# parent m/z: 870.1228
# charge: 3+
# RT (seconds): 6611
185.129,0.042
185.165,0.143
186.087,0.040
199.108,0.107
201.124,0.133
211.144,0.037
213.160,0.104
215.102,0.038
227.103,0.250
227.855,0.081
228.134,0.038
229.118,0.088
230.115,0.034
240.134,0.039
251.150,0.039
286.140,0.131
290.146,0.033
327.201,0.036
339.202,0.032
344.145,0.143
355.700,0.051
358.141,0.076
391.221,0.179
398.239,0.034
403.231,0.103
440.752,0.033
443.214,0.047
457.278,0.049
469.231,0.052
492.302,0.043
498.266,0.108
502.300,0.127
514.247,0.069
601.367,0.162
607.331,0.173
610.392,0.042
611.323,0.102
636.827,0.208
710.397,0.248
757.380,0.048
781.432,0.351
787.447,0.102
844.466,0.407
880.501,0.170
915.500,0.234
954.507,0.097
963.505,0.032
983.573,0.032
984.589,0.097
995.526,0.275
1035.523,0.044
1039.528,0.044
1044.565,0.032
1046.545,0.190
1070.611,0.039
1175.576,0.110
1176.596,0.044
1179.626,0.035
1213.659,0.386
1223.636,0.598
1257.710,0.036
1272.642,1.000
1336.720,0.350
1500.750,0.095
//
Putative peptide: NTRPAAVAVDLDLPEMAGWVVLDR, high
Intensity explained: 79%
Cleavages seen: 17 of 23
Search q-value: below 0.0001
Protein match: histidine kinase (MXAN_0712, Q1DEE3)
Residues: 1605-1628
Precursor neutral mass: 2607.347 Da
Peak labels: y2 +DR at 290.146; y3 +L at 403.231; y4 +V at 502.300; y5 +V at 601.367; y6 +W at 787.447; y7 +G at 844.466; y8 +A at 915.500; y9 +M at 1046.545; y10 +E at 1175.576; y11 +P at 1272.642; y11^2+ at 636.827; y13 +DL at 1500.750; b6 at 611.323; b7 +V at 710.397; b7^2+ at 355.700; b8 +A at 781.432; b8^2+ at 391.221; b9 +V at 880.501; b9^2+ at 440.752; b10 +D at 995.526; b10^2+ at 498.266; b12 +LD at 1223.636; b13 +L at 1336.720; internal VL-CO at 185.165; internal PE-CO at 199.108; internal DL-CO at 201.124; internal LP at 211.144; internal VL at 213.160; internal VD at 215.102; internal PE at 227.103; internal DL at 229.118; internal PAA at 240.134; internal AVD at 286.140; internal PAAV at 339.202; internal DLD at 344.145; internal PEM at 358.141; internal VDLD at 443.214

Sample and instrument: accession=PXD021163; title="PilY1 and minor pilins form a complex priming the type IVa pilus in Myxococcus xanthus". Sampled organism(s): Myxococcus xanthus DK 1622. For digestion, trypsin was used. The spectra were recorded on Q Exactive.